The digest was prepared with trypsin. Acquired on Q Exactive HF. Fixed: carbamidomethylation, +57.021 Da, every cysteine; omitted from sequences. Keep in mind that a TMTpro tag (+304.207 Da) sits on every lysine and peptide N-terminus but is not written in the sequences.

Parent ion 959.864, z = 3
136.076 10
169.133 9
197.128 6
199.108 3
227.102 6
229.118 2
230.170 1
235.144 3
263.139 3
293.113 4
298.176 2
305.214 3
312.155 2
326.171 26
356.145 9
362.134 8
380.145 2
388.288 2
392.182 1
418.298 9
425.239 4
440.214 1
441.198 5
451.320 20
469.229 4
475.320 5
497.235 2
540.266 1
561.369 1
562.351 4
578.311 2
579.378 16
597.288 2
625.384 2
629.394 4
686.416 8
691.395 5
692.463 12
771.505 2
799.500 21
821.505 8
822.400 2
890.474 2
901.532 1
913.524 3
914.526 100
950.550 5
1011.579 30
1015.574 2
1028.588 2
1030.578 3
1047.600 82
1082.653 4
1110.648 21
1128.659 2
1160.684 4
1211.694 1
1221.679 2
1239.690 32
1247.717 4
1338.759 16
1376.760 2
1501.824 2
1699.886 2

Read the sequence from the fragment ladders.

Converting the precursor at m/z 959.864 (3+) to neutral mass gives 2876.570 Da.

Here is the y series, read from the C-terminus and starting from water plus a proton (19.018):
y1 451.320: +432.302 = K(+304.21)
y2 579.378: +128.058 = Q
y3 692.463: +113.085 = L/I
y4 821.505: +129.042 = E
y5 950.550: +129.045 = E
y6 1047.600: +97.050 = P
y7 1160.684: +113.084 = L/I
y8 1247.717: +87.033 = S
y9 1376.760: +129.043 = E
From the last y ion to the whole peptide (MH+): 1500.82 = residues not identified by this step

b ions read from the N-terminal end; the starting point is a proton (1.007):
b1 418.298: +417.291 = L/I with the terminal +304.21
b2 475.320: +57.022 = G
b4 629.394: +154.074 = a gap that could be G + P
b5 686.416: +57.022 = G
b6 799.500: +113.084 = L/I
b7 914.526: +115.026 = D
b8 1011.579: +97.053 = P
b9 1110.648: +99.069 = V
b10 1239.690: +129.042 = E
b11 1338.759: +99.069 = V
b12 1501.824: +163.065 = Y

Partial sequence: LG[154.074 Da]GLDPVEVYESLPEELQK. Mass does not tell L from I, so L stands for either.

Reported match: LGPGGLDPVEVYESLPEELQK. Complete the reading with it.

PG accounts for the 154.074 gap (calc. 154.074).
Its calculated mass is 2876.567 Da, and the precursor gives 2876.570.

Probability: 0.99
Ions assigned: 136.076 = immonium Y, 169.133 = internal PV-CO, 197.128 = internal PV, 199.108 = internal PE-CO, 227.102 = internal PE, 229.118 = internal LD, 235.144 = internal VY-CO, 263.139 = internal VY, 293.113 = internal YE, 298.176 = internal SLP, 305.214 = whole tag, 312.155 = internal DPV, 326.171 = internal LDP, 356.145 = internal PEE, 362.134 = internal YES-H2O, 380.145 = internal YES, 392.182 = internal EVY, 418.298 = b1, 425.239 = internal LDPV, 440.214 = internal PGGLD, 441.198 = internal DPVE, 451.320 = y1, 469.229 = internal LPEE, 475.320 = b2, 561.369 = y2-H2O, 562.351 = y2-NH3, 579.378 = y2, 597.288 = internal PEELQ, 629.394 = b4, 686.416 = b5, 692.463 = y3, 771.505 = a6, 799.500 = b6, 821.505 = y4, 914.526 = b7, 950.550 = y5, 1011.579 = b8, 1030.578 = y6-NH3, 1047.600 = y6, 1082.653 = a9, 1110.648 = b9, 1160.684 = y7, 1211.694 = a10, 1221.679 = b10-H2O, 1239.690 = b10, 1247.717 = y8, 1338.759 = b11, 1376.760 = y9, 1501.824 = b12, 1699.886 = b14-H2O